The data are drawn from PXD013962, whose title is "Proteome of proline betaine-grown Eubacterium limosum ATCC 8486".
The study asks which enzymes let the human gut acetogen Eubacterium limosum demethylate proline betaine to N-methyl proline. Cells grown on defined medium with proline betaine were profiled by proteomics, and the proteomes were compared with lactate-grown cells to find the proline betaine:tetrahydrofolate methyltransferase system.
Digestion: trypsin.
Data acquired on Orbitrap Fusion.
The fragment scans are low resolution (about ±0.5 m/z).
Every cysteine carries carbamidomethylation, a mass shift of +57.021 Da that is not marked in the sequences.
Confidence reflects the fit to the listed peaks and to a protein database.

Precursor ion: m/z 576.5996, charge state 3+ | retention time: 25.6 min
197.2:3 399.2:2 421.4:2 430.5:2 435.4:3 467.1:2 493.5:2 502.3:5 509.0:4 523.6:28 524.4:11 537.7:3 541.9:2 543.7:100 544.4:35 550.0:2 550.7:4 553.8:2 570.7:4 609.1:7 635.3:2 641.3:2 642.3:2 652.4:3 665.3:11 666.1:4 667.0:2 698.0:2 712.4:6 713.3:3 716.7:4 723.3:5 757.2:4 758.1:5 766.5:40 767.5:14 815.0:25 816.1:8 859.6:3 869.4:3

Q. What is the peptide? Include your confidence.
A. VPSDIGYHFAYNCGK
Estimated confidence: 99%

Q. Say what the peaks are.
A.
543.7	y14(3+)
766.5	y13(2+)
544.4	b10(2+)
815.0	y14(2+)
665.3	y11(2+)
609.1	y10(2+)
712.4	y6
509.0	b9(2+)
435.4	b8(2+)
197.2	b2
713.3	y6 M+1
869.4	b8
859.6	y7
641.3	y5

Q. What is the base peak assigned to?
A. mz=543.7; ion=y14(3+); description=the last 14 residues (PSDIGYHFAYNCGK), charge 3+

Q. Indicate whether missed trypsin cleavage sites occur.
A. No.

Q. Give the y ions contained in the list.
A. y5, y6, y7, y10, y11, y13 and y14.